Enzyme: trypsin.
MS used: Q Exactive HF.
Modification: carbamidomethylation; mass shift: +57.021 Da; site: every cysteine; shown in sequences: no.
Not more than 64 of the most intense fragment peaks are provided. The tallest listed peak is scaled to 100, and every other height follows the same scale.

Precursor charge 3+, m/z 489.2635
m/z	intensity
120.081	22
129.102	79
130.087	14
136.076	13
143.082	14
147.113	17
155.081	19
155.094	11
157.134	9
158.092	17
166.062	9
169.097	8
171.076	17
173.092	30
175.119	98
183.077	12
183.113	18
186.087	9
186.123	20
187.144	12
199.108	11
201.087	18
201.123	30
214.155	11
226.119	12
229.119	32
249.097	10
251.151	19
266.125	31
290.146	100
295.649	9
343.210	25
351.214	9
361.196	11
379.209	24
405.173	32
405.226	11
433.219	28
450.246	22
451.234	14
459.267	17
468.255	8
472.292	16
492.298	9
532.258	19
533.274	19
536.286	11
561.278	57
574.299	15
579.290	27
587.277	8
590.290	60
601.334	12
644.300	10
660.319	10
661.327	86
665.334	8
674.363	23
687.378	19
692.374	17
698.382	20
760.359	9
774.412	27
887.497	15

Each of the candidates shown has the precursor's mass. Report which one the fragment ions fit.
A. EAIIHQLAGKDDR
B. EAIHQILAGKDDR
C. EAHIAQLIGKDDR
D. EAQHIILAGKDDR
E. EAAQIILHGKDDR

Answer: B

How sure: 0.99
Fragment assignments:
290.146 → y2
175.119 → y1
661.327 → y6
590.290 → y5
561.278 → b5-H2O
405.173 → y3
266.125 → HQ internal
173.092 → a2
433.219 → b4-H2O
774.412 → y7
579.290 → b5
379.209 → IHQ internal
674.363 → b6-H2O
450.246 → AIHQ internal
186.123 → GK internal
533.274 → y4
251.151 → IH internal
201.087 → b2
692.374 → b6
158.092 → y1-NH3
887.497 → y8
451.234 → b4
183.077 → b2-H2O
226.119 → b4++
644.300 → y6-NH3
295.649 → y5++